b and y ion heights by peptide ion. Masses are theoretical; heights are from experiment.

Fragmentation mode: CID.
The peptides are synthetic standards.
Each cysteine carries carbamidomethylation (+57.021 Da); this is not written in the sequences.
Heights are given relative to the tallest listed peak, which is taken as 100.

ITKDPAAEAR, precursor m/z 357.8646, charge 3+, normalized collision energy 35
175.119=1 = y1, 188.103=1 = y3^2, 215.139=13 = b2, 223.622=18 = y4^2, 229.634=5 = b4^2, 246.156=18 = y2, 259.140=1 = y5^2, 278.160=4 = b5^2,
307.666=13 = y6^2, 313.679=57 = b6^2, 343.234=3 = b3, 349.198=21 = b7^2, 365.180=1 = y7^2, 375.199=28 = y3, 413.719=6 = b8^2, 429.227=61 = y8^2,
446.236=71 = y4, 449.237=1 = b9^2, 458.261=6 = b4, 479.751=100 = y9^2, 517.273=1 = y5, 555.314=3 = b5, 614.326=3 = y6, 626.351=9 = b6,
697.388=2 = b7, 729.353=4 = y7

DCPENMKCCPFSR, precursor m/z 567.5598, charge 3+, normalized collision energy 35
175.119=1 = y1, 205.113=1 = y3^2, 253.640=1 = y4^2, 262.151=1 = y2, 276.065=7 = b2, 333.655=1 = y5^2, 373.118=1 = b3, 409.219=1 = y3,
413.670=1 = y6^2, 438.173=1 = b7^2, 477.718=1 = y7^2, 502.160=1 = b4, 506.272=3 = y4, 518.188=1 = b8^2, 543.238=1 = y8^2, 598.204=1 = b9^2,
600.260=2 = y9^2, 616.203=1 = b5, 646.730=1 = b10^2, 664.781=1 = y10^2, 666.303=1 = y5, 713.307=100 = y11^2, 720.264=1 = b11^2, 747.244=1 = b6,
763.780=1 = b12^2, 826.333=1 = y6, 875.339=1 = b7, 954.428=1 = y7, 1035.369=1 = b8, 1195.400=1 = b9, 1425.607=1 = y11

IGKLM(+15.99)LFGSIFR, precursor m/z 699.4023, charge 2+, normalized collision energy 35
299.208=14 = b3, 322.187=11 = y2, 410.243=2 = b7^2, 412.292=36 = b4, 420.242=2 = y7^2, 435.271=6 = y3, 482.270=2 = b9^2, 522.303=14 = y4,
538.812=3 = b10^2, 550.302=6 = y9^2, 559.327=19 = b5, 579.325=66 = y5, 612.346=10 = b11^2, 614.350=100 = y10^2, 642.860=80 = y11^2, 672.411=37 = b6,
726.393=59 = y6, 819.480=29 = b7, 839.477=57 = y7, 876.501=8 = b8, 963.533=4 = b9, 986.513=66 = y8, 1076.617=6 = b10, 1099.597=54 = y9,
1223.686=8 = b11, 1227.692=1 = y10, 1284.713=2 = y11

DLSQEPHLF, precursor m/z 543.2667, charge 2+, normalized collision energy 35
166.086=2 = y1, 229.118=32 = b2, 257.145=1 = y4^2, 279.170=2 = y2, 316.150=9 = b3, 385.695=2 = y6^2, 404.185=1 = b7^2, 416.229=5 = y3,
429.211=40 = y7^2, 444.209=10 = b4, 460.727=6 = b8^2, 485.753=4 = y8^2, 513.282=51 = y4, 573.251=22 = b5, 642.325=38 = y5, 670.304=1 = b6,
770.383=24 = y6, 807.363=1 = b7, 857.415=100 = y7, 920.447=3 = b8

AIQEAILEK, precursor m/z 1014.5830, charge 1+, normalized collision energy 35
313.187=5 = b3, 389.239=20 = y3, 442.230=25 = b4, 502.324=32 = y4, 513.267=85 = b5, 573.361=35 = y5, 626.351=100 = b6, 702.403=23 = y6,
739.435=46 = b7, 830.462=17 = y7, 868.477=39 = b8, 943.546=2 = y8

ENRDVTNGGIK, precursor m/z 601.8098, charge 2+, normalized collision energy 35
244.093=41 = b2, 260.197=13 = y2, 295.169=6 = y6^2, 317.218=13 = y3, 358.172=15 = b6^2, 374.240=52 = y4, 400.194=27 = b3, 402.217=30 = y8^2,
415.194=10 = b7^2, 472.215=46 = b9^2, 480.267=8 = y9^2, 488.283=92 = y5, 515.221=22 = b4, 528.757=46 = b10^2, 537.289=100 = y10^2, 589.330=7 = y6,
614.289=11 = b5, 688.399=4 = y7, 715.337=17 = b6, 803.426=21 = y8, 829.380=24 = b7, 886.401=15 = b8, 943.423=5 = b9, 959.527=14 = y9,
1056.507=79 = b10, 1073.570=32 = y10

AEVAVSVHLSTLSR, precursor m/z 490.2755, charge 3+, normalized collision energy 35
175.119=1 = y1, 188.121=1 = y3^2, 201.087=25 = b2, 238.645=1 = y4^2, 262.151=1 = y2, 282.161=1 = y5^2, 300.155=12 = b3, 338.703=1 = y6^2,
371.193=6 = b4, 375.235=3 = y3, 397.214=2 = b8^2, 407.233=4 = y7^2, 453.756=3 = b9^2, 456.767=5 = y8^2, 470.261=6 = b5, 476.283=4 = y4,
497.272=1 = b10^2, 500.283=18 = y9^2, 547.796=1 = b11^2, 549.817=32 = y10^2, 557.293=1 = b6, 563.315=2 = y5, 585.336=72 = y11^2, 604.338=2 = b12^2,
634.870=100 = y12^2, 647.854=1 = b13^2, 656.361=1 = b7, 676.399=2 = y6, 699.391=2 = y13^2, 793.420=1 = b8, 813.458=1 = y7, 906.504=1 = b9,
999.558=1 = y9

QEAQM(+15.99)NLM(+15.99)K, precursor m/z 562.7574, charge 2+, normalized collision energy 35
258.108=8 = b2, 261.141=8 = y4^2, 294.148=22 = y2, 329.146=26 = b3, 398.688=40 = y6^2, 407.232=13 = y3, 434.207=84 = y7^2, 457.204=16 = b4,
498.728=63 = y8^2, 521.275=100 = y4, 604.240=4 = b5, 668.311=43 = y5, 718.282=6 = b6, 796.369=17 = y6, 831.367=5 = b7, 867.406=33 = y7,
978.402=33 = b8, 996.449=15 = y8

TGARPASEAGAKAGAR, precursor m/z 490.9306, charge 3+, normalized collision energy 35
152.092=1 = y3^2, 159.076=1 = b2, 175.119=3 = y1, 193.611=1 = b4^2, 230.114=1 = b3, 242.137=1 = b5^2, 246.156=1 = y2, 251.658=5 = y5^2,
277.656=1 = b6^2, 287.177=4 = y6^2, 303.178=14 = y3, 315.688=13 = y7^2, 321.172=1 = b7^2, 351.206=100 = y8^2, 374.215=52 = y4, 385.693=6 = b8^2,
386.215=7 = b4, 415.728=3 = y9^2, 421.212=6 = b9^2, 449.723=12 = b10^2, 459.244=6 = y10^2, 483.267=4 = b5, 485.241=15 = b11^2, 502.310=20 = y5,
543.289=11 = y12^2, 549.289=2 = b12^2, 554.305=4 = b6, 573.347=9 = y6, 584.807=11 = b13^2, 613.318=5 = b14^2, 621.339=2 = y13^2, 630.368=20 = y7,
641.337=5 = b7, 648.836=3 = b15^2, 656.858=4 = y14^2, 685.368=5 = y15^2, 701.405=6 = y8, 770.379=49 = b8, 830.448=1 = y9, 841.416=7 = b9,
898.438=7 = b10, 917.480=1 = y10, 969.475=19 = b11, 988.517=1 = y11

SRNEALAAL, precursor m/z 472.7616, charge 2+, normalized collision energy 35
203.139=12 = y2, 244.117=1 = b4^2, 244.140=1 = b2, 274.176=8 = y3, 336.177=1 = b6^2, 358.183=1 = b3, 371.696=6 = b7^2, 387.260=3 = y4,
407.214=100 = b8^2, 429.246=1 = y8^2, 458.297=1 = y5, 487.226=1 = b4, 558.263=3 = b5, 587.340=1 = y6, 671.347=15 = b6, 701.383=2 = y7,
742.384=25 = b7, 813.421=20 = b8